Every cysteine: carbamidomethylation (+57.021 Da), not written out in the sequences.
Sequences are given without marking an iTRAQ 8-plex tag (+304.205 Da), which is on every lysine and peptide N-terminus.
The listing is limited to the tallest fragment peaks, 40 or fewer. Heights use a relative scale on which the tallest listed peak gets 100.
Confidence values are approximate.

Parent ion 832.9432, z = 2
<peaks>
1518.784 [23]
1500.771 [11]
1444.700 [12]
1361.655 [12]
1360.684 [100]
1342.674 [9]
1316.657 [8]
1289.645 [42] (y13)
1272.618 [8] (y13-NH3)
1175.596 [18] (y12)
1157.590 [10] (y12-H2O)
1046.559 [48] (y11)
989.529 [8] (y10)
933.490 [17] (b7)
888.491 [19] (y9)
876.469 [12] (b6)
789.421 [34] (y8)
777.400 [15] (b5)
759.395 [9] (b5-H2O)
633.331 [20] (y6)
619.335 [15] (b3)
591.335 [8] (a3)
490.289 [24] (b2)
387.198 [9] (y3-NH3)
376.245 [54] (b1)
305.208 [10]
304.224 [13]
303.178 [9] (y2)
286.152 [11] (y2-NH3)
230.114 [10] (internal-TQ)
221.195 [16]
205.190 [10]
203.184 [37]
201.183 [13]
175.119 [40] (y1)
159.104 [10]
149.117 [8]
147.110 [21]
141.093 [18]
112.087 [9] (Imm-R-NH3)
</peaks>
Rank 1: ANEGTVGVSAATQR
P(correct): 0.99
Mods: only the fixed ones
Calculated monoisotopic mass: 1663.8796 Da
Precursor mass error: -4.7 ppm
Share of listed intensity explained: 58%
Bonds covered: 10 of 13
Precursor neutral mass: 1663.872 Da
Residues the ladder does not order: S9-T12

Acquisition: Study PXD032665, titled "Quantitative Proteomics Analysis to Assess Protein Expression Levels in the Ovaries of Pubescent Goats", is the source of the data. Sample from Capra hircus. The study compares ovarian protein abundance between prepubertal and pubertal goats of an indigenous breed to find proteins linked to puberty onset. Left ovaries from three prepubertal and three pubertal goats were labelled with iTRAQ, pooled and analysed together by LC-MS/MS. Recorded for this sample: strain: Anhui white goat; material: ovary; itraq mix: prepubertal and pubertal ovaries. Enzyme used for proteolysis: trypsin. Instrument for these spectra: Q Exactive HF.